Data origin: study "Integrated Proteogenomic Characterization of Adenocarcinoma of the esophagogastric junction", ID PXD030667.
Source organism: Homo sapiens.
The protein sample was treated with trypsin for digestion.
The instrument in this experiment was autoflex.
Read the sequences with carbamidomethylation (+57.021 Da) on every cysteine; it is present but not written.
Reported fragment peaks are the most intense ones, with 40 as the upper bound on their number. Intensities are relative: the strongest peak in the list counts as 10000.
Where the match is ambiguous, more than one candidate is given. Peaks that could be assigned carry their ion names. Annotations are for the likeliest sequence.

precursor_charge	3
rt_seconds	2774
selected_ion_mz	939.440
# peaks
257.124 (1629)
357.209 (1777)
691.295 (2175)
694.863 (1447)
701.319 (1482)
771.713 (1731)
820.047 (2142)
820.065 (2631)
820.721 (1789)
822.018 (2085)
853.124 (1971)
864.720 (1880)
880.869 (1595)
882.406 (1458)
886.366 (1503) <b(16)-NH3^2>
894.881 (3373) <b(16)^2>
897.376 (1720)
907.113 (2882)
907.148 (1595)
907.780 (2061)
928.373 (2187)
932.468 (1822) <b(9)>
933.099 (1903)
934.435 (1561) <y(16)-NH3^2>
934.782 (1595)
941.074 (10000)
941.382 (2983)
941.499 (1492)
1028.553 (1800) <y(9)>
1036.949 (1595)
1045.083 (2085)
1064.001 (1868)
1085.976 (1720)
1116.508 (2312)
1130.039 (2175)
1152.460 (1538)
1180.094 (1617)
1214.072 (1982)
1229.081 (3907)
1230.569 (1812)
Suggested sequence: KGAAS(ph)PVLQEDHCDSLPSVLQVEEK, low, 50%; alternatively KGAASPVLQEDHCDS(ph)LPSVLQVEEK, very low, 10%; alternatively something else, low, 40%
Measured neutral mass: 2815.298 Da